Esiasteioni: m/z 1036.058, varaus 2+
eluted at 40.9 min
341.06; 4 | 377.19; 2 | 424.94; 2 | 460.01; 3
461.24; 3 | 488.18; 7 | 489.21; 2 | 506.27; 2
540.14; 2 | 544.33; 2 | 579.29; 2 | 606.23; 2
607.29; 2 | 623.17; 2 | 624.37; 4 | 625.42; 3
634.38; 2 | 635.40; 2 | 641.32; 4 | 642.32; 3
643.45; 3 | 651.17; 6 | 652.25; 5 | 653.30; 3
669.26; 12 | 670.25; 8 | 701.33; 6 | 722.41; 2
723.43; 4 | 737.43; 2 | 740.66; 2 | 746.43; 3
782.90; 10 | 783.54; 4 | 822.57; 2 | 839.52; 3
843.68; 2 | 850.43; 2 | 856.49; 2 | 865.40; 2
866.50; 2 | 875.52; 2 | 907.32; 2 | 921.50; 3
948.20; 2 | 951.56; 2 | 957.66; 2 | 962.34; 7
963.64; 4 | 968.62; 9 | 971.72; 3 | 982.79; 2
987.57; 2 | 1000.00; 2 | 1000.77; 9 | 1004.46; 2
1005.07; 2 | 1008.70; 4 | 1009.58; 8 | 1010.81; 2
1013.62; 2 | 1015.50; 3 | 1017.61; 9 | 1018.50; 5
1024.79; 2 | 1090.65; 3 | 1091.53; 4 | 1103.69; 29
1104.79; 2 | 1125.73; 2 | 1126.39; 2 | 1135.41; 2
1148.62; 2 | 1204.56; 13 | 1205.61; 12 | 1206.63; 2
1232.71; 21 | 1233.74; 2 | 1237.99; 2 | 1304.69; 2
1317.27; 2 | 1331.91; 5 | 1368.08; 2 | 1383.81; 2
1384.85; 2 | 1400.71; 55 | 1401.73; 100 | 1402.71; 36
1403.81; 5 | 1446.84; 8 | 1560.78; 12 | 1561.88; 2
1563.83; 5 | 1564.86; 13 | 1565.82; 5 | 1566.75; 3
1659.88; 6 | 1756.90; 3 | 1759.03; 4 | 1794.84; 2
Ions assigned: 544.33 -> y6 | 643.45 -> y7 | 722.41 -> b8-H2O | 723.43 -> b8-NH3 | 839.52 -> b9 | 951.56 -> b10-NH3 | 968.62 -> b10 | 1000.77 -> y20²⁺ | 1103.69 -> y11 | 1104.79 -> y11+i | 1232.71 -> y12 | 1233.74 -> y12+i | 1331.91 -> y13 | 1446.84 -> y14 | 1560.78 -> y15 | 1561.88 -> y15+i | 1659.88 -> y16 | 1756.90 -> b18 | 1759.03 -> y17
Call: AGAIVVNDVEPYTVVAGTPAK, probability 0.99
Molecular formula: C93H151N23O30 | Theoretical neutral mass: 2070.0997 Da | Explained intensity: 21% | Cleavages seen: 11 of 20 | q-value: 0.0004 | From protein: 2,3,4,5-tetrahydropyridine-2,6-dicarboxylate N-acetyltransferase (dapH, O34981) | Protein's organism: Bacillus subtilis | Measured neutral mass: 2070.101 Da | Peptide ends: one end was not made by the enzyme | Stretches of unproven order: G2-I4, P11-V14, A16-T18, P19-K21

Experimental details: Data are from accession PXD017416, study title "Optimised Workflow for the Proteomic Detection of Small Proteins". The sample was obtained from Bacillus subtilis subsp. subtilis str. 168. Experimental condition: strain: 168 trp+; material: cells (intracellular proteins); extract: Lys-C digest; method: LTQ Orbitrap Elite, CID. Fragmentation used: CID. MS2 resolution: low (0.5 m/z tolerance).